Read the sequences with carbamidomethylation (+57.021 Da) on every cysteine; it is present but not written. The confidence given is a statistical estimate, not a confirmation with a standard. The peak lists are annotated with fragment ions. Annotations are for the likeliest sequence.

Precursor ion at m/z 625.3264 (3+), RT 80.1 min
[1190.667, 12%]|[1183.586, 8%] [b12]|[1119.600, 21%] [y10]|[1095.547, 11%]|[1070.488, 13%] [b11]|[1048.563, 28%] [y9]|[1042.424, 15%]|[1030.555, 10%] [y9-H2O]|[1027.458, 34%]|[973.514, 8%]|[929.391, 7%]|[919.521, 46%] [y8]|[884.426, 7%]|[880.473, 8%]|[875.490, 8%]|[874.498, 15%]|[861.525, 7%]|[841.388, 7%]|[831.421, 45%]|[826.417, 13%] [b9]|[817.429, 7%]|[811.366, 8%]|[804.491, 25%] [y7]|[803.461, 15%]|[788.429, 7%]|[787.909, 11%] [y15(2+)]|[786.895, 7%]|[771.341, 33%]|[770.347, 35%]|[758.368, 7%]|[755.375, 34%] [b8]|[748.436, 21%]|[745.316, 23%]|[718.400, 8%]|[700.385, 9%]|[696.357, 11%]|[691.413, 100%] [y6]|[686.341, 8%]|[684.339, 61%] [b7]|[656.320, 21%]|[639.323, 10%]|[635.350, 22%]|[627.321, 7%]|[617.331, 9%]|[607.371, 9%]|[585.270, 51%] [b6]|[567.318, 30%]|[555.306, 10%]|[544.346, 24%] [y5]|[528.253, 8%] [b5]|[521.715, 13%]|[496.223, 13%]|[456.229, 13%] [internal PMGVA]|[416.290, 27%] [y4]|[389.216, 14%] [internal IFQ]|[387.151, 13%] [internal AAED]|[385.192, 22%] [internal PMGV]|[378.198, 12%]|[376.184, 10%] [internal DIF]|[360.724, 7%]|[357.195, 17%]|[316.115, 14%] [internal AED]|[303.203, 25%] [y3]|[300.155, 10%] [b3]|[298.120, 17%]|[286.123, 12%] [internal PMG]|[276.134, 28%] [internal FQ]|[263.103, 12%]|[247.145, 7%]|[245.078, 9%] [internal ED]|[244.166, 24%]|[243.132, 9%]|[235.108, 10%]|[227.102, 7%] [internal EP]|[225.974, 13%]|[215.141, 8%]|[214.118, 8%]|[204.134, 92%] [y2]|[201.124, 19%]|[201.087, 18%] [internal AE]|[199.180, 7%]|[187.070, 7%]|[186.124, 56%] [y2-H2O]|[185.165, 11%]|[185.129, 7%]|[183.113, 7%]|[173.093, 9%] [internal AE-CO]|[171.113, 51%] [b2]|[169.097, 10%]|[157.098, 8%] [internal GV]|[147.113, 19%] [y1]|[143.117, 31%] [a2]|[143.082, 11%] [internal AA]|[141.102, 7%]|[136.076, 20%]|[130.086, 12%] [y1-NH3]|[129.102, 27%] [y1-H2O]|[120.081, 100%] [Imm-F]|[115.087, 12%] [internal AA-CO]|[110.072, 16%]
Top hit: VAEPMGVAAEDIFQLVGK, 0.99
Modifications: none; Calculated mass: 1872.9655 Da; Precursor mass error: -4.4 ppm; Measured neutral mass: 1872.957 Da

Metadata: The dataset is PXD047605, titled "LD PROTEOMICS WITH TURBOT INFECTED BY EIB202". The sample comes from Scophthalmus maximus. Sample details: material: liver lipid droplets; time: 48 hours post-injection; treatment: PBS injection (control). Digest: trypsin. These are HCD spectra acquired on Q Exactive HF.